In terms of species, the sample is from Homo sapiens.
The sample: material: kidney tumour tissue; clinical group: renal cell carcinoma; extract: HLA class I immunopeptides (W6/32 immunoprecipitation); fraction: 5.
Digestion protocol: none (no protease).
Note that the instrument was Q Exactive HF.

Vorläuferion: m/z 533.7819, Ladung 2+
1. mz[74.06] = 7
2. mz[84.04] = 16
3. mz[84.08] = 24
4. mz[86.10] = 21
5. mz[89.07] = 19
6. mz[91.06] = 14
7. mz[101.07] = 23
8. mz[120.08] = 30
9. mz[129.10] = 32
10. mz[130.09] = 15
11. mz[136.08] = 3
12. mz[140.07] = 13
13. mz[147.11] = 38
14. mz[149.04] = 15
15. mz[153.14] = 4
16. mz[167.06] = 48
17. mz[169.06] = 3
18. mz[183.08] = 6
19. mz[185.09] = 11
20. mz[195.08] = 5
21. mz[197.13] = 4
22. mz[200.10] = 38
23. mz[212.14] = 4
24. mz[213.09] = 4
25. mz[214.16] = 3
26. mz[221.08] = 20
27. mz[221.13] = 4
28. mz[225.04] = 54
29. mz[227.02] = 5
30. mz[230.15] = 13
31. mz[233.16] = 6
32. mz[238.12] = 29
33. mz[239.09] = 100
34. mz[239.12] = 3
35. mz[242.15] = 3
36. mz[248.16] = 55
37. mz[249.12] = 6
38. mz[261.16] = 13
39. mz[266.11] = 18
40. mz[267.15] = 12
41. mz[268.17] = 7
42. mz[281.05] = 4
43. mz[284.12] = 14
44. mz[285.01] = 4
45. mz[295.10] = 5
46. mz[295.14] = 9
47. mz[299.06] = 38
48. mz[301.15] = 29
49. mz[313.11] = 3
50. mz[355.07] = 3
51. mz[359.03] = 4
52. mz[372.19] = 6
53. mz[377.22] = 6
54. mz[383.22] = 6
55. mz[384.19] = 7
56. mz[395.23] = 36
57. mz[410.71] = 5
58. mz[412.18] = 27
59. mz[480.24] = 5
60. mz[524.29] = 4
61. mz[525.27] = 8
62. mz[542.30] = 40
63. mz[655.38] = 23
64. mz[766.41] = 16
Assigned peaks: 147.11 [y1], 248.16 [y2], 395.23 [y3], 542.30 [y4], 655.38 [y5], 213.09 [b2], 284.12 [b3], 412.18 [b4], 525.27 [b5], 129.10 [y1-H2O], 130.09 [y1-NH3], 230.15 [y2-H2O], 377.22 [y3-H2O], 524.29 [y4-H2O], 766.41 [y6-NH3], 383.22 [y6-H2O++], 195.08 [b2-H2O], 266.11 [b3-H2O], 84.04 [a1], 185.09 [a2], 384.19 [a4], 301.15 [int. TAQ], 74.06 [immonium T], 84.08 [immonium K-NH3], 86.10 [immonium L/I], 101.07 [immonium Q], 120.08 [immonium F]
Match: [-17.0265]-QTAQIFFTK
ID confidence: near certain
PTMs: cyclisation to pyroglutamate on the N-terminus; Elemental formula: C51H75N11O14; Monoisotopic mass: 1065.5495 Da; Intensity explained: 50%; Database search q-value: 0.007; Organism: Homo sapiens; Stretches of unproven order: Q1-T2